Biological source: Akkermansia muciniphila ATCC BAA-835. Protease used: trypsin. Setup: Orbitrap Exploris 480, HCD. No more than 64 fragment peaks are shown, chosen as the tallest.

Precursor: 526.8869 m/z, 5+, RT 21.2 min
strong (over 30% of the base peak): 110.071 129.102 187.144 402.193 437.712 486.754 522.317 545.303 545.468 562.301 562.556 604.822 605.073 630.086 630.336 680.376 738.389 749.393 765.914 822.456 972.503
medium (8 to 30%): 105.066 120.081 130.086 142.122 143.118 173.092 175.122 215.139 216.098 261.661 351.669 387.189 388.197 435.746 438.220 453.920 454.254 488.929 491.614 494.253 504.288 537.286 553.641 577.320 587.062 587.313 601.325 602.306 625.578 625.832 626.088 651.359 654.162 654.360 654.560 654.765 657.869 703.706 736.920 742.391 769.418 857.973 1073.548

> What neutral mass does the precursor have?
Computed: 2629.398 Da. Method: (m/z − 1.00728) × 5.

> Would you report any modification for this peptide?
Negative.

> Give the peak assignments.
110.071 imm. H; 175.122 y1; 187.144 a2; 215.139 b2; 261.661 y4++; 486.754 y8++; 494.253 b10++; 504.288 b5-H2O; 522.317 y4; 553.641 b16+++; 601.325 y10++; 602.306 b12++; 657.869 y11++; 703.706 b20+++; 738.389 y6; 749.393 y20+++; 765.914 y13++; 822.456 y14++; 857.973 y15++; 972.503 y8; 1073.548 y9

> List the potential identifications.
1. ITAVHEAGHAICLLKTPHSEPLHR	confident

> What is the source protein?
ATP-dependent zinc metalloprotease FtsH (ftsH, B2UMY1), residues 551 to 574.

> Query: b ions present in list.
b2, b10, b12, b16 and b20.

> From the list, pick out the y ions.
y1, y4, y6, y8, y9, y10, y11, y13, y14, y15 and y20.

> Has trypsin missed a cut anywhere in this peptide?
Missed after K15; count 1.